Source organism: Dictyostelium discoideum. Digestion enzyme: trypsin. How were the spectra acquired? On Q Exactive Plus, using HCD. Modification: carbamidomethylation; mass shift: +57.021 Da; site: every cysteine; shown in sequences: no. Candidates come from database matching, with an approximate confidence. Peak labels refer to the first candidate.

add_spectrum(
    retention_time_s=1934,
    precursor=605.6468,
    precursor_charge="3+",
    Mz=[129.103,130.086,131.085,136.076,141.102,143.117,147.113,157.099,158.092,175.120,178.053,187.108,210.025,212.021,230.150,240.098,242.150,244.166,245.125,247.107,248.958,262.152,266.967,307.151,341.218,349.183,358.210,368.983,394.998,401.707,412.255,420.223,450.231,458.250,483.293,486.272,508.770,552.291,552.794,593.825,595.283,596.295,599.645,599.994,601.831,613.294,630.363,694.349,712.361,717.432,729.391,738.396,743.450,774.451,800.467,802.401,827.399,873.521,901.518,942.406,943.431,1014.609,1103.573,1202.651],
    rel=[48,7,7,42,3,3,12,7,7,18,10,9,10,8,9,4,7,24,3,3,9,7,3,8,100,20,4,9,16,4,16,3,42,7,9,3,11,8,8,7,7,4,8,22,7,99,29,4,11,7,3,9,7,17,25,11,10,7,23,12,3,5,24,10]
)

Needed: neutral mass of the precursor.
1813.919 Da, from (m/z − 1.00728) × 3.

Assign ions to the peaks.
175.120 → y1
262.152 → y2
349.183 → y3
450.231 → y4
613.294 → y5
307.151 → y5^2+
712.361 → y6
827.399 → y7
942.406 → y8
717.432 → b6
774.451 → b7
873.521 → b8
1103.573 → b10
552.291 → b10^2+
1202.651 → b11
601.831 → b11^2+
158.092 → y1-NH3
245.125 → y2-NH3
595.283 → y5-H2O
694.349 → y6-H2O
599.645 → precursor-H2O^3+
129.103 → int GV-CO
157.099 → int GV
242.150 → int LQ
136.076 → Y immonium
552.794 → b10^2+ M+1

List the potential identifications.
KLLQYAGVDDVYTSSR
Confidence: very strong, 99%

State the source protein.
Small ribosomal subunit protein uS5 (rps2, P27685), residues 199 to 214.